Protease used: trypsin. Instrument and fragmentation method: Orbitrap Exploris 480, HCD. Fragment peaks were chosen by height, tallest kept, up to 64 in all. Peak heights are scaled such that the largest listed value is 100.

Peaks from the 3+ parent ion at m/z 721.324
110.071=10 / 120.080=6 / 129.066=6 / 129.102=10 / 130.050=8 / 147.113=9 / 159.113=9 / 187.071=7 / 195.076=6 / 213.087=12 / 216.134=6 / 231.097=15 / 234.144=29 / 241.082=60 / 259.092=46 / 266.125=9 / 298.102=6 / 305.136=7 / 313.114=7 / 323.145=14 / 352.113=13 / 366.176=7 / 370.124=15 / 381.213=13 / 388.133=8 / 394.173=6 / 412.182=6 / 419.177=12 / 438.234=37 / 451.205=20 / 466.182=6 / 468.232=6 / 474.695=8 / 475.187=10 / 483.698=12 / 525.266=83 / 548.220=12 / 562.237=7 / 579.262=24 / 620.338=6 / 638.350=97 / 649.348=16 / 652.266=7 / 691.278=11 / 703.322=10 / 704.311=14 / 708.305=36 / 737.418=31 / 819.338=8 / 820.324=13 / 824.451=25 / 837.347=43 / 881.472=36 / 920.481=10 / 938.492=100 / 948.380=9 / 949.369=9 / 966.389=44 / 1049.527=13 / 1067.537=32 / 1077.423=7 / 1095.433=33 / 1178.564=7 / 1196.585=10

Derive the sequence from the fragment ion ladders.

The 3+ precursor at m/z 721.324 corresponds to a neutral mass of 2160.950 Da.

y series, reading in from the C-terminus, initial value water plus a proton (19.018):
y1 147.113: +128.095 = K
y2 234.144: +87.031 = S
y3 381.213: +147.069 = F
y4 438.234: +57.021 = G
y5 525.266: +87.032 = S
y6 638.350: +113.084 = L/I
y7 737.418: +99.068 = V
y8 824.451: +87.033 = S
y9 881.472: +57.021 = G
y10 938.492: +57.020 = G
y11 1067.537: +129.045 = E
y12 1196.585: +129.048 = E
From the last y ion to the whole peptide (MH+): 965.37 = residues not identified by this step

b series, read from the N-terminus, starting from a proton (1.007):
b(n) 451.205: +450.198 = residues not identified by this step
b(n) 579.262: +128.057 = Q
b(n) 708.305: +129.043 = perhaps E
b(n) 837.347: +129.042 = perhaps E
b(n) 966.389: +129.042 = E
b(n) 1095.433: +129.044 = E

The steps fix <gap 450.198>Q<gap 129.043><gap 129.042>EEEGGSVLSGFSK, where a mass stands for residues that they leave open. Read L as L or I.

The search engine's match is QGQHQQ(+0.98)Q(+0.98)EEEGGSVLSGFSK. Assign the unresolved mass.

- QGQH: calculated 450.198, observed 450.198
- Q(+0.98): calculated 129.043, observed 129.043
- Q(+0.98): calculated 129.043, observed 129.042
Peptide mass: 2160.956 Da (calculated).

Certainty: highly likely
Interpreted peaks:
- immonium H, 110.07
- immonium F, 120.08
- y1-H2O, 129.10
- y1, 147.11
- int(EG), 187.07
- y2-H2O, 216.13
- int(Q(+0.98)Q(+0.98)-CO), 231.10
- y2, 234.14
- int(Q(+0.98)Q(+0.98)), 259.09
- int(QH), 266.13
- int(GQH), 323.15
- int(Q(+0.98)Q(+0.98)E-H2O), 370.12
- y3, 381.21
- int(Q(+0.98)Q(+0.98)E), 388.13
- b7^2, 419.18
- y4, 438.23
- b4, 451.21
- b8-H2O^2, 474.70
- b8-NH3^2, 475.19
- b8^2, 483.70
- y5, 525.27
- b9^2, 548.22
- b5-NH3, 562.24
- b5, 579.26
- y6-H2O, 620.34
- y6, 638.35
- b6-NH3, 691.28
- b6, 708.31
- y7, 737.42
- b7-H2O, 819.34
- b7-NH3, 820.32
- y8, 824.45
- b7, 837.35
- y9, 881.47
- y10-H2O, 920.48
- y10, 938.49
- b8-H2O, 948.38
- b8-NH3, 949.37
- b8, 966.39
- y11-H2O, 1049.53
- y11, 1067.54
- b9-H2O, 1077.42
- b9, 1095.43
- y12-H2O, 1178.56
- y12, 1196.59